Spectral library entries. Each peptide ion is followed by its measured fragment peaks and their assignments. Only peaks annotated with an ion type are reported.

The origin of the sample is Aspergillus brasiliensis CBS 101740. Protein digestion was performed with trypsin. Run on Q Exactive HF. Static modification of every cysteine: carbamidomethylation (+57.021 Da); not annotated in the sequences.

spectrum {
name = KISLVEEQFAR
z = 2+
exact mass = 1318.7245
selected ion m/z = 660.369
1. 779.367/20% y6
2. 878.428/19% y7
3. 991.514/21% y8
4. 1078.548/100% y9
5. 1191.619/44% y10
}
Assignment confidence: very high, 99%

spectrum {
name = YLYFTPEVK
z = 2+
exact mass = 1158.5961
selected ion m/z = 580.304
1. 86.097/41% immonium L/I
2. 120.081/14% immonium F
3. 129.102/10% y1-H2O
4. 130.086/5% y1-NH3
5. 136.075/100% immonium Y
6. 147.113/8% y1
7. 227.102/9% internal PE
8. 246.181/10% y2
9. 249.159/53% a2
10. 277.154/19% b2
11. 326.171/8% internal PEV
12. 328.149/3% internal TPE
13. 472.276/37% y4
14. 573.323/9% y5
15. 720.390/9% y6
16. 865.438/5% y7-H2O
17. 883.458/19% y7
}
Assignment confidence: very high, 99%

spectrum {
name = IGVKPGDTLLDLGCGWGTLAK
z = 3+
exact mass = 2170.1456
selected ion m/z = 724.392
1. 159.092/59% immonium W
2. 171.113/39% b2
3. 201.122/17% y2-NH3
4. 218.149/25% y2
5. 489.304/25% y5
6. 555.310/27% b11(2+)
7. 732.403/46% y7
8. 768.427/32% b8
9. 881.507/48% b9
10. 892.438/33% y8
11. 949.450/100% y9
12. 1062.542/24% y10
13. 1109.623/35% b11
14. 1177.550/36% y11
}
Assignment confidence: very high, 99%